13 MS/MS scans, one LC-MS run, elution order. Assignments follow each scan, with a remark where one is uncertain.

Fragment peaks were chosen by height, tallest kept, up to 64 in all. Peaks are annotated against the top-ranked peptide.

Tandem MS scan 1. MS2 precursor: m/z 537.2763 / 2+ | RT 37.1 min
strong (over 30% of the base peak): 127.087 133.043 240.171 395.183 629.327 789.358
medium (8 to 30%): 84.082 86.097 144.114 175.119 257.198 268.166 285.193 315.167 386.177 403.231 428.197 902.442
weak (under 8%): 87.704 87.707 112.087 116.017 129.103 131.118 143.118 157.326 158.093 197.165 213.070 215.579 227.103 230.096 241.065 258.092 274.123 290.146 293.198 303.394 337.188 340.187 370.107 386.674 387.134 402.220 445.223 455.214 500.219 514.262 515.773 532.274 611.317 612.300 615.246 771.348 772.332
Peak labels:
629.327 y5
789.358 y6
133.043 immonium C(cam)
395.183 y6^2
175.119 y1
86.097 immonium L/I
257.198 a2
144.114 a1
386.177 y6-H2O^2
428.197 b3-NH3
268.166 b2-NH3
285.193 b2
403.231 y3
902.442 y7
315.167 y5^2
532.274 y4
772.332 y6-NH3
290.146 y2
771.348 y6-H2O
274.123 internal IC(cam)
387.134 internal C(cam)PE
612.300 y5-NH3
514.262 y4-H2O
445.223 b3
227.103 internal PE
611.317 y5-H2O
258.092 internal C(cam)P
500.219 internal IC(cam)PE
158.093 y1-NH3
455.214 internal PELD
340.187 internal PEL
112.087 immonium R-NH3
230.096 internal C(cam)P-CO
Likeliest peptide: K(carb)IC(cam)PELDR
P(correct): 90%
Lower-ranked matches: none close
Modified residues: carbamylation on K1 and carbamidomethylation on C3; Calculated mass: 1072.5335 Da; Precursor mass error: +4.2 ppm

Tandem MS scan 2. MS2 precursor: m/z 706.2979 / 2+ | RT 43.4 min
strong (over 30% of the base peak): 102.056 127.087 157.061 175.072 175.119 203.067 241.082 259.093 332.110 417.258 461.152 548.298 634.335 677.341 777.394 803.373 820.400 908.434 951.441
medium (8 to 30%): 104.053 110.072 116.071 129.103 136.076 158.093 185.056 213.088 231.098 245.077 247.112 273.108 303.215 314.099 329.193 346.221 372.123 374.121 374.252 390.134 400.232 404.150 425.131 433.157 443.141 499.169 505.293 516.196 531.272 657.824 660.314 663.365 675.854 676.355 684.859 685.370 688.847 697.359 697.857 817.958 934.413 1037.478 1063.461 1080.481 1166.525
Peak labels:
203.067 b2
175.119 y1
820.400 y6
332.110 b3
259.093 internal EE
634.335 y5
951.441 y7
461.152 b4
175.072 a2
803.373 y6-NH3
241.082 internal EE-H2O
102.056 immonium E
934.413 y7-NH3
505.293 y4
245.077 internal DE
314.099 b3-H2O
1080.481 y8
104.053 immonium M
374.121 internal DEE
443.141 b4-H2O
1063.461 y8-NH3
374.252 y3
372.123 internal EEM-H2O
390.134 internal EEM
185.056 b2-H2O
433.157 a4
158.093 y1-NH3
303.215 y2
231.098 internal EE-CO
Likeliest peptide: SDEEME(cam)EMAKR
P(correct): 75%
Lower-ranked matches: none close

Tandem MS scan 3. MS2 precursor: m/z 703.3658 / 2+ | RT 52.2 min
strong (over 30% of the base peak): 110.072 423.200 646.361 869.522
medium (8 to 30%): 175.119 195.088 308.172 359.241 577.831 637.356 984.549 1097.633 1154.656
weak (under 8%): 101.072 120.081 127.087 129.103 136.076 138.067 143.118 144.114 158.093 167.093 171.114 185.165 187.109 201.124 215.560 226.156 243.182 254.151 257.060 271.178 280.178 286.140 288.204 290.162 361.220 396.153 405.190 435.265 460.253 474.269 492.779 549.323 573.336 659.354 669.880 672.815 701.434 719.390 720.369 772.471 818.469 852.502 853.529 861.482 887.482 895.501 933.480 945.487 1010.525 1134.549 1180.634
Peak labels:
175.119 y1
1154.656 y11-CH4SO
460.253 y4
573.336 y5
887.482 y8-H2O
158.093 y1-NH3
720.369 y6
Likeliest peptide: DAAELGKM(ox)LGIDR as its M+1 isotope
P(correct): 30%
Lower-ranked matches: DAGELAKM(ox)LGIDR as its M+1 isotope [20%]

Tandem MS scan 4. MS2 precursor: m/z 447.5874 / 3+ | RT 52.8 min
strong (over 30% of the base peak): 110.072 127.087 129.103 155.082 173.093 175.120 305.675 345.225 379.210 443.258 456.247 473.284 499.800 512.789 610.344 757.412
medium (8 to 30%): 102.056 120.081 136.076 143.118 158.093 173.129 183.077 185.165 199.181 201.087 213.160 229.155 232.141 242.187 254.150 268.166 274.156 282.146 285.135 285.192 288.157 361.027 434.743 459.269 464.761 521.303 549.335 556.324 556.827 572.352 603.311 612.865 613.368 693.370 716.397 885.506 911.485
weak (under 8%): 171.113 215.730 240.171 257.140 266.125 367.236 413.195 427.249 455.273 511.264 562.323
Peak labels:
305.675 y5^2
456.247 y7-NH3^2
473.284 y4
610.344 y5
757.412 y6
379.210 y6^2
512.789 y8-NH3^2
345.225 y3
110.072 immonium H
173.093 a2
175.120 y1
185.165 internal VL-CO
183.077 b2-H2O
120.081 immonium F
285.135 internal FH
464.761 y7^2
232.141 y2
521.303 y8^2
201.087 b2
102.056 a1
911.485 y7-NH3
158.093 y1-NH3
282.146 b3-H2O
213.160 internal VL
143.118 internal AV-CO
434.743 b7^2
285.192 internal LK(carb)
562.323 y9-NH3^2
455.273 y4-H2O
171.113 internal AV
266.125 internal HQ
257.140 internal FH-CO
413.195 internal FHQ
Likeliest peptide: EAVLK(carb)FHQLGR
P(correct): 85%
Lower-ranked matches: none close
Modified residues: carbamylation on K5; Calculated mass: 1339.7361 Da; Precursor mass error: +3.2 ppm; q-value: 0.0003

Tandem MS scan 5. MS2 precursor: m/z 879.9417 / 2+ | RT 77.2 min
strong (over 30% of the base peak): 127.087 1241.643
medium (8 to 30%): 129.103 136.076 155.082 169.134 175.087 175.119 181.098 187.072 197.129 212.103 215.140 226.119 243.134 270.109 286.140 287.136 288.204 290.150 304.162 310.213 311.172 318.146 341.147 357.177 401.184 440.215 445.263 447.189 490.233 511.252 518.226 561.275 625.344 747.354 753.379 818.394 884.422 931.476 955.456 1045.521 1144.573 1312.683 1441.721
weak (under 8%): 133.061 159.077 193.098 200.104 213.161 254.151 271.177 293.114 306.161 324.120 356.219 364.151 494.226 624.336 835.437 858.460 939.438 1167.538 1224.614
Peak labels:
1241.643 y11
127.087 a2
175.119 y1
818.394 y7
136.076 immonium Y
518.226 b5
447.189 b4
1312.683 y12
155.082 b2
1045.521 y9
318.146 b3
747.354 y6
931.476 y8
490.233 y4
169.134 internal PV-CO
197.129 internal PV
561.275 y5
290.150 a3
1441.721 y13
311.172 internal PVN
364.151 internal YEA
293.114 internal YE
1224.614 y11-NH3
Likeliest peptide: PGYEAPVNIAWANSNR
P(correct): 90%
Lower-ranked matches: none close
Modified residues: none; Calculated mass: 1757.8485 Da; Precursor mass error: +11.5 ppm; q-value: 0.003; Specificity: one end was not made by the enzyme

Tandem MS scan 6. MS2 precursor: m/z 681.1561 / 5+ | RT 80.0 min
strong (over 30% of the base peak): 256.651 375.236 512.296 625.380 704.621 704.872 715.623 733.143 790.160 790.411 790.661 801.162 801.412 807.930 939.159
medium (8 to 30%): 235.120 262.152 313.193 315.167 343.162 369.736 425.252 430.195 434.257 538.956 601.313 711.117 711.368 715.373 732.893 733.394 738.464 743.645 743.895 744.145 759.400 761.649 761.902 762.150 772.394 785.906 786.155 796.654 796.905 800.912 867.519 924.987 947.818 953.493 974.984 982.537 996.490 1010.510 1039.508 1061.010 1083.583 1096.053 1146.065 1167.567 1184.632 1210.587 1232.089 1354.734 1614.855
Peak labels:
512.296 y4
625.380 y5
807.930 y14^2
375.236 y3
256.651 y4^2
343.162 internal NDI
738.464 y6
262.152 y2
313.193 y5^2
430.195 b4
982.537 y8
434.257 y7^2
1184.632 y10
924.987 y16^2
1083.583 y9
1354.734 y12
538.956 y14^3
425.252 y7-H2O^2
1614.855 y14
759.400 y13^2
315.167 b3
369.736 y6^2
Likeliest peptide: TVNDIPE(me)RPE(me)VM(ox)KPHPYGLTTDELLHISR
P(correct): 30%
Lower-ranked matches: TVNDIPE(me)RPEVM(ox)K(me)PHPYGLTTDELLHISR [20%]; TVNDIPERPE(me)VM(ox)K(me)PHPYGLTTDELLHISR [20%]; TVNDIPE(me)R(me)PEVM(ox)KPHPYGLTTDELLHISR [10%]

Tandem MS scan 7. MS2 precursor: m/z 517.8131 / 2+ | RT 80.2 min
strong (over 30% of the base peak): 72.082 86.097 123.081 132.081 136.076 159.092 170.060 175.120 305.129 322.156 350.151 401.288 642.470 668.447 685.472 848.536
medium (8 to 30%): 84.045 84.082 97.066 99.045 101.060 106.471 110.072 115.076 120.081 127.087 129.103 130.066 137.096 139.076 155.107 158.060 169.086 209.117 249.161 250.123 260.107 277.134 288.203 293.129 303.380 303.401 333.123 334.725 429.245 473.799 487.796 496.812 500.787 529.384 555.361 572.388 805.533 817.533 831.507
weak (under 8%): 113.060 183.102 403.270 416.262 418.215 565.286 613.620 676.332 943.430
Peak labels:
159.092 immonium W
86.097 immonium L/I
322.156 a2
685.472 y5
175.120 y1
668.447 y5-NH3
136.076 immonium Y
848.536 y6
350.151 b2
401.288 y3
288.203 y2
572.388 y4
831.507 y6-NH3
555.361 y4-NH3
334.725 y5-NH3^2
416.262 y6-NH3^2
Likeliest peptide: WYIK(carb)LIR
P(correct): 90%
Lower-ranked matches: none close
Modified residues: carbamylation on K4; Calculated mass: 1033.6073 Da; Precursor mass error: +4.2 ppm; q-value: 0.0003

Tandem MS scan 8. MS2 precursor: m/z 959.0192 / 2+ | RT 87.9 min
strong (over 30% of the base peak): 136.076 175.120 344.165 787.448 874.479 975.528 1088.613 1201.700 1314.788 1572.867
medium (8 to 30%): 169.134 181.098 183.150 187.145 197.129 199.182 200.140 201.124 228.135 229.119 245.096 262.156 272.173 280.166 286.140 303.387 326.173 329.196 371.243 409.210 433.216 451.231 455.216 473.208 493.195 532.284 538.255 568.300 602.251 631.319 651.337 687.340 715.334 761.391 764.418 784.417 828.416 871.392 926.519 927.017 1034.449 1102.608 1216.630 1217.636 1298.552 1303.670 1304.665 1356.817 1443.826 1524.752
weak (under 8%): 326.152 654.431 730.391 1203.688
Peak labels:
1088.613 y10
975.528 y9
1201.700 y11
874.479 y8
175.120 y1
136.076 immonium Y
1572.867 y14
787.448 y7
344.165 b3
1314.788 y12
1443.826 y13
715.334 b6
201.124 internal VE-CO
245.096 b2
602.251 b5
280.166 b3-CH4SO
651.337 b6-CH4SO
181.098 b2-CH4SO
229.119 internal VE
473.208 b4
927.017 parent-CH4SO^2 iso1
272.173 y2
568.300 internal PVEEL
326.173 internal PVE
926.519 parent-CH4SO^2
286.140 internal TSP
371.243 y3
538.255 b5-CH4SO
455.216 internal PVEE
169.134 internal PV-CO
828.416 b7
197.129 internal PV
409.210 b4-CH4SO
687.340 a6
764.418 b7-CH4SO
326.152 b3-H2O
Likeliest peptide: M(ox)PVEELILTSPYGVVPR as its M+1 isotope
P(correct): 99%
Lower-ranked matches: none close
Modified residues: oxidation on M1; Calculated mass: 1915.0125 Da; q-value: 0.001

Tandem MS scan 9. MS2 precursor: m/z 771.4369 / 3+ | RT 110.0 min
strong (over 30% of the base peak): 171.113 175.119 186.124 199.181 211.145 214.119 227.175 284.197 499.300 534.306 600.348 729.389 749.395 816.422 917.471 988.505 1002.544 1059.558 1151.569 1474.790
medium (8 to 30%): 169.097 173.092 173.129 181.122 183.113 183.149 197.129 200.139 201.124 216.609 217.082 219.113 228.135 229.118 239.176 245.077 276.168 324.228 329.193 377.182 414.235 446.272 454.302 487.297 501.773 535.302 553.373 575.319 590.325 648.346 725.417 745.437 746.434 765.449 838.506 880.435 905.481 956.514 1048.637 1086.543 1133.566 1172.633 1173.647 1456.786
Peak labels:
917.471 y8
284.197 b3
499.300 y4
175.119 y1
729.389 y6
600.348 y5
988.505 y9
171.113 b2
816.422 y7
1151.569 y10
211.145 internal IP
227.175 internal LL
199.181 internal LL-CO
1474.790 y13
838.506 b9
183.149 internal IP-CO
324.228 internal IPL
1456.786 y13-H2O
1048.637 b11
1133.566 y10-H2O
217.082 internal SE
725.417 b8
173.092 internal AT
228.135 internal LN
200.139 internal LN-CO
454.302 b5
553.373 b6
Likeliest peptide: AVLLGVN(deam)GIPLIYATSETPLNR
P(correct): 95%
Lower-ranked matches: none close
Modified residues: deamidation on N7; Calculated mass: 2311.2787 Da; Precursor mass error: +4.4 ppm; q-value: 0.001

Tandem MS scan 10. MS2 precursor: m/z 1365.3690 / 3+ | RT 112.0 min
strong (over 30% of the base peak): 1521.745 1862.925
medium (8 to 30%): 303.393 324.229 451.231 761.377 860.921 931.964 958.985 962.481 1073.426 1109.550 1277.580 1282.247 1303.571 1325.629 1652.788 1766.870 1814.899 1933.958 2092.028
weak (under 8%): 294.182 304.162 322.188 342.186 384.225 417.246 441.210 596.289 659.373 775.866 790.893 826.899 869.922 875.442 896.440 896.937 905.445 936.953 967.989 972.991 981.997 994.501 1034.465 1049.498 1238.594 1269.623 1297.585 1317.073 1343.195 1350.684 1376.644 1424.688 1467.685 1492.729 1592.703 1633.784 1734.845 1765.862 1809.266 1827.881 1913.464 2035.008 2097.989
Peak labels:
1521.745 y13
1862.925 y16
1652.788 y14
1325.629 y11
1933.958 y17
1109.550 y9
2092.028 y19
324.229 b3
962.481 y8
761.377 y13^2
931.964 y16^2
1766.870 y15 iso1
1238.594 y10
1424.688 y12
826.899 y14^2
417.246 y3
1765.862 y15
875.442 y7
659.373 y5
2035.008 y18
304.162 y2
342.186 internal PIM
Likeliest peptide: IIPVP(ox)GKDVGDYVEYGGLLGTAPIMPVSEFSSEELIER as its M+1 isotope
P(correct): 85%
Lower-ranked matches: none close
Modified residues: oxidation on P5; Calculated mass: 4092.0653 Da

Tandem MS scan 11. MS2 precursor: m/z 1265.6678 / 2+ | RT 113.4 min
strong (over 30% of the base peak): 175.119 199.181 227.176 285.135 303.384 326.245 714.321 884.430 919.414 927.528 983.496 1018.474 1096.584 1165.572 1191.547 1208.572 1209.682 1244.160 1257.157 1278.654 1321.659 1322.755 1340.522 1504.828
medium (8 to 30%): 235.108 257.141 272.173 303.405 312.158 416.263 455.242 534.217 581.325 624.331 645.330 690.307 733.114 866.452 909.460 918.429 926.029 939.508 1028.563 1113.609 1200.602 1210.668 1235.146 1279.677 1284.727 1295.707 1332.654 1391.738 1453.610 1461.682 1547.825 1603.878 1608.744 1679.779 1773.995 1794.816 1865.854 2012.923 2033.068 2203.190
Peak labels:
1208.572 y10
285.135 b2
1096.584 b11
1322.755 b13
175.119 y1
983.496 b10
714.321 b7
1257.157 parent-NH3^2
1321.659 y11
884.430 b9
1191.547 y10-NH3
326.245 internal LVL
624.331 y4
455.242 b4
257.141 a2
909.460 y7
1547.825 y13
Likeliest peptide: HFGIGSDGLVLILPSDVADFK(carb)MR
P(correct): 80%
Lower-ranked matches: none close

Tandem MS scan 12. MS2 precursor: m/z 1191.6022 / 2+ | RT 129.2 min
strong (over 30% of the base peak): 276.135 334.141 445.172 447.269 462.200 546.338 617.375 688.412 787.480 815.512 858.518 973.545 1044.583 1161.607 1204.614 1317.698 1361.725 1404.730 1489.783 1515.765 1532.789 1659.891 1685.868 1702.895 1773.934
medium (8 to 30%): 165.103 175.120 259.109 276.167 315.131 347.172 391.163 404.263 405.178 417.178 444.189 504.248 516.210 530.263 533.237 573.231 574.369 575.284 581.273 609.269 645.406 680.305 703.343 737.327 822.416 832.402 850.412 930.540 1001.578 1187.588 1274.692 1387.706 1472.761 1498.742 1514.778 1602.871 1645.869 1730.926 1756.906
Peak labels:
1532.789 y14
1404.730 y13
276.135 b2
1204.614 y11
688.412 y6
858.518 y8
1702.895 y16
447.269 y3
462.200 b4
1515.765 y14-NH3
617.375 y5
1317.698 y12
1044.583 y10
973.545 y9
334.141 internal ADF
546.338 y4
445.172 b4-NH3
1773.934 y17
787.480 y7
1685.868 y16-NH3
276.167 y2
1387.706 y13-NH3
850.412 b8
347.172 b3
737.327 b7
175.120 y1
609.269 b5
1187.588 y11-NH3
315.131 internal QAD
1645.869 y15
405.178 internal ADFA
680.305 b6
391.163 internal DFAG
444.189 b4-H2O
581.273 a5
259.109 b2-NH3
822.416 a8
1756.906 y17-NH3
832.402 b8-H2O
1514.778 y14-H2O
Likeliest peptide: FQADFAGIQSLC(cam)ADAVAAVK(carb)TR
P(correct): 90%
Lower-ranked matches: none close
Modified residues: carbamidomethylation on C12 and carbamylation on K20; Calculated mass: 2381.1798 Da; Precursor mass error: +4.2 ppm; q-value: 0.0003

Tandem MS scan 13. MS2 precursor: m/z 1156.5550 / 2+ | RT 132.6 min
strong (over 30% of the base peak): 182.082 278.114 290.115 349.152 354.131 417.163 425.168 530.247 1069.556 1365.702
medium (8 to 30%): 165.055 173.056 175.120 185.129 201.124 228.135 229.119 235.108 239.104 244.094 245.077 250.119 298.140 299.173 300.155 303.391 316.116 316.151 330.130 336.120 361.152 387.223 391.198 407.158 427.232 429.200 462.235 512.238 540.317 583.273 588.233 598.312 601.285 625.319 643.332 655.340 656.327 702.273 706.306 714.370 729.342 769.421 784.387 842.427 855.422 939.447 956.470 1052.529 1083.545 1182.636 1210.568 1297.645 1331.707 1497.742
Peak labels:
425.168 y4
530.247 b5
354.131 y3
182.082 y1
278.114 internal NY
349.152 internal NYA
1069.556 b10
417.163 internal SDVD
228.135 internal NL
643.332 b6
336.120 y3-H2O
956.470 b9
316.116 internal DEA
588.233 y5
316.151 b3
244.094 internal AN(deam)G
407.158 y4-H2O
512.238 b5-H2O
229.119 internal DI
714.370 b7
239.104 y2
427.232 internal IAQN
939.447 b9-NH3
250.119 internal NY-CO
299.173 internal ALN
429.200 internal IDEA
391.198 internal LNY
201.124 b2
842.427 b8
1052.529 b10-NH3
462.235 internal ALNY
298.140 b3-H2O
702.273 y6
245.077 internal DE
625.319 b6-H2O
1182.636 b11
300.155 internal DIA
1497.742 b14
173.056 internal N(deam)G
185.129 internal IA
330.130 internal DVD
235.108 internal YA
Likeliest peptide: ISDVDIAQNLIDEALNYAN(deam)GY
P(correct): 99%
Lower-ranked matches: none close
Modified residues: deamidation on N19; Calculated mass: 2311.0856 Da; Precursor mass error: +4.3 ppm; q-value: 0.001

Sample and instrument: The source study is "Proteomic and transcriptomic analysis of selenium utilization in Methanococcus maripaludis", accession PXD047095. Species of origin: Methanococcus maripaludis. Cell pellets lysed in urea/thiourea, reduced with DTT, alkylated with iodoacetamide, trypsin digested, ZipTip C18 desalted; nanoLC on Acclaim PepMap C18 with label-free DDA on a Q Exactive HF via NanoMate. Recorded for this sample: strain: JJ (DSM 2067); genome: CP026606; material: cells; medium: McSe medium. Digestion enzyme: trypsin. The experiment used HCD for fragmentation.